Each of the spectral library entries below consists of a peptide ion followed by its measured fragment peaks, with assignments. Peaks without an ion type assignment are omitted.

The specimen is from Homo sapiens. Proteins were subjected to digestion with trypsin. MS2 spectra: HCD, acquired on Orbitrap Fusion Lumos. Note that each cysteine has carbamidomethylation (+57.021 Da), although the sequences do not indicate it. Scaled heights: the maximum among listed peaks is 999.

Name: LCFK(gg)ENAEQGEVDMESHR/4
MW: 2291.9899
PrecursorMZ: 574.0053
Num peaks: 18
158.09 111 y1-NH3
175.12 141 y1
186.09 176 NA internal
187.07 157 GE internal
274.12 557 b2
387.67 168 y6++
399.21 495 y3
528.25 579 y4
530.23 326 y9++
585.26 214 y10-H2O++
585.75 426 y10-NH3++
594.26 264 y10++
650.28 221 y11-NH3++
659.29 645 y5
774.32 999 y6
873.39 489 y7
1059.46 585 y9
1187.51 206 y10
Match probability: 99%